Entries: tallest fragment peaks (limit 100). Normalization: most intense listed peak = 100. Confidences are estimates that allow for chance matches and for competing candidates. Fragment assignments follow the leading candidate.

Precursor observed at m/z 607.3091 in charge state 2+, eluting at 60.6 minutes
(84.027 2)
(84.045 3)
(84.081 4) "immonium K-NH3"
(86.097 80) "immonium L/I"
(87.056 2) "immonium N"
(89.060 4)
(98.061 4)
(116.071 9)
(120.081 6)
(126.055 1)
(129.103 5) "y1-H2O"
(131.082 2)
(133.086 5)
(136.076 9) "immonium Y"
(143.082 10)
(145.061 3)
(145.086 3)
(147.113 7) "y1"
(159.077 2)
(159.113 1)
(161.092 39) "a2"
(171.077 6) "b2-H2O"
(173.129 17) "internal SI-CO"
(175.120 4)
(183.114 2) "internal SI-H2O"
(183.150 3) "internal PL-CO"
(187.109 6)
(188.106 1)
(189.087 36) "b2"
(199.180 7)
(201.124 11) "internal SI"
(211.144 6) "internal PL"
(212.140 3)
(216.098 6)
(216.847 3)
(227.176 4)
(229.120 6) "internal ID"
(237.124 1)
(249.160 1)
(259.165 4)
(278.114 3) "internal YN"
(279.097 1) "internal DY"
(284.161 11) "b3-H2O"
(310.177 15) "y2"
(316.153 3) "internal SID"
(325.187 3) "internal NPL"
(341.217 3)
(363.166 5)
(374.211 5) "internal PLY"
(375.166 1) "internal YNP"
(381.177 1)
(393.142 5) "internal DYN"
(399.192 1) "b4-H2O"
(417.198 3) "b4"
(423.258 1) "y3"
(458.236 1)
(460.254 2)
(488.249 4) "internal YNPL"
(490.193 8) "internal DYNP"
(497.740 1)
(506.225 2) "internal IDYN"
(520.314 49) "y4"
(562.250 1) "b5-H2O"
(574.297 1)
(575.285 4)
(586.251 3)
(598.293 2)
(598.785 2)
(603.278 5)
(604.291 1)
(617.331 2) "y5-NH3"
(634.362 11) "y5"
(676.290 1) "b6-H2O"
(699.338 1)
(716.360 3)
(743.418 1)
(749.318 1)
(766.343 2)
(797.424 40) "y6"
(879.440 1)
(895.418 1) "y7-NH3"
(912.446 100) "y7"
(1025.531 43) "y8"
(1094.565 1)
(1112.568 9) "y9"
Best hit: TSIDYNPLYK, probability 99%
Mods: none; Molecular formula: C56H84N12O18; Share of listed intensity explained: 80%; Protein: Probable ATP-dependent RNA helicase DDX23 (DDX23, Q9BUQ8); Position in protein: 282-291; Protein's organism: Homo sapiens; Neutral mass: 1212.604 Da; Residues whose order the peaks leave open: none

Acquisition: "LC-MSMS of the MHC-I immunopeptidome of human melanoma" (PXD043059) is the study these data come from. Taxonomy: Homo sapiens. The sample: extract: MHC class I immunoprecipitated peptides. Take into account that no protease digestion was applied to these peptides. Instrument for these spectra: orbitrap.